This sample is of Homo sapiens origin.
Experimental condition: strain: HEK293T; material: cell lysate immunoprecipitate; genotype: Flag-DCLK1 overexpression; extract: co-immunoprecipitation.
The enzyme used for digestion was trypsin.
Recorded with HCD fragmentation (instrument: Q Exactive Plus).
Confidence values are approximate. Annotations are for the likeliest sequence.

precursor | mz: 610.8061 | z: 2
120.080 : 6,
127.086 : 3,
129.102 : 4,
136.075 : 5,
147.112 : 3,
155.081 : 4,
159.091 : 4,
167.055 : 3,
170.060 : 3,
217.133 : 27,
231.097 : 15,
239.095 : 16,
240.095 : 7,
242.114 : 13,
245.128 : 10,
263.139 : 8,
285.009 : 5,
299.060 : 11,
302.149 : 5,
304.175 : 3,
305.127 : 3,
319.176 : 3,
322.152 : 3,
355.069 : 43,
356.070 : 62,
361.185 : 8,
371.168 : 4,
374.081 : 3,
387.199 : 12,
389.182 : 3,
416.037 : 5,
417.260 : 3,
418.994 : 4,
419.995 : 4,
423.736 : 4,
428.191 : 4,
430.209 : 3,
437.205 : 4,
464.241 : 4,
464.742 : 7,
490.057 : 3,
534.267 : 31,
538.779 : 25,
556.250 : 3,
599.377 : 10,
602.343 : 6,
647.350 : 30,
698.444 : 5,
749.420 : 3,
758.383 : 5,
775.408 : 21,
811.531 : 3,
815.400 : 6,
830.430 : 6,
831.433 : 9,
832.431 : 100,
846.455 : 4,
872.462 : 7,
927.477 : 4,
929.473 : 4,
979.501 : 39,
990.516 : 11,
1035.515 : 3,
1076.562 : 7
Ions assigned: 231.097 = y2 +PD; 387.199 = y3 +R; 534.267 = y4 +F; 647.350 = y5 +I; 775.408 = y6 +Q; 832.431 = y7 +G; 979.501 = y8 +F; 1076.562 = y9 +P; 538.779 = y9²⁺; 242.114 = b3 +SGP; 389.182 = b4 +F; 990.516 = b9; 758.383 = y6-NH3; 815.400 = y7-NH3; 371.168 = b4-H2O; 428.191 = b5-H2O; 556.250 = b6-H2O; 361.185 = a4; 127.086 = internal-GP-CO; 155.081 = internal-GP; 217.133 = internal-PF-CO; 245.128 = internal-PF; 302.149 = internal-GPF; 304.175 = internal-FR; 417.260 = internal-IFR; 430.209 = internal-PFGQ; 120.080 = imm(F)
Peptide candidates:
* SGPFGQIFRPD (confidence 50%)
* SGPFGQLFRPD (confidence 50%)
The sequence fits with Ile and with Leu.
Observed mass: 1219.598 Da